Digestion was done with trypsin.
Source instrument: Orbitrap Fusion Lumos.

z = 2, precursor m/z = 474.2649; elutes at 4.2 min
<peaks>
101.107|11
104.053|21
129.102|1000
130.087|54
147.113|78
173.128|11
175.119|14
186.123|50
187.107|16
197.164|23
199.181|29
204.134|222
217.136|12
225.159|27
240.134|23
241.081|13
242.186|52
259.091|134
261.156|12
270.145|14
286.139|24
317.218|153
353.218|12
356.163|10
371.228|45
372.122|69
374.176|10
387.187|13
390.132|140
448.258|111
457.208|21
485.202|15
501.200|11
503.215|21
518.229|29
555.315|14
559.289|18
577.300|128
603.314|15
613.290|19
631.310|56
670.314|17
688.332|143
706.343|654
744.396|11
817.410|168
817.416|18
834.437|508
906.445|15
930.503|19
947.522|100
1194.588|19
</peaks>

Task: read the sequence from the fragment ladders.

The 2+ precursor at m/z 474.2649 corresponds to a neutral mass of 946.515 Da.

y fragments, read from the C-terminus, starting with one water and one proton (19.018):
y1 147.113: +128.095 = K
y2 204.134: +57.021 = G
y3 317.218: +113.084 = L/I
y4 448.258: +131.040 = M
y5 577.300: +129.042 = E
y6 706.343: +129.043 = E
y7 834.437: +128.094 = K
Gap between the last y ion and the whole peptide (MH+): 113.09 = L/I

b ladder as read from the N-terminus, with a proton (1.007) as the base:
b2 242.186: +241.179 = maybe K + L/I; order not shown
b3 371.228: +129.042 = E
b5 631.310: +260.082 = maybe E + M; order not shown
b6 744.396: +113.086 = L/I
Gap from the last b ion to MH+ - H2O: 185.12 = maybe G + K; order not shown

The peptide in the match is LKEEMLGK, at 946.516 Da by calculation. Note that the steps do not separate L from I.

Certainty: 99%
Annotation: y1 (147.113), y2 (204.134), y3 (317.218), y4 (448.258), y5 (577.300), y6 (706.343), y7 (834.437), b2 (242.186), b3 (371.228), b5 (631.310), b6 (744.396), y1-H2O (129.102), y1-NH3 (130.087), y2-H2O (186.123), y2-NH3 (187.107), y5-H2O (559.289), y6-H2O (688.332), y7-NH3 (817.410), b2-NH3 (225.159), b3-H2O (353.218), a5 (603.314), parent (947.522), int EE-H2O (241.081), int EE (259.091), int EML-H2O (356.163), int EEM-H2O (372.122), int EML (374.176), int KEE (387.187), int EEM (390.132), int EEML (503.215), int KEEM (518.229), K immonium (101.107), M immonium (104.053)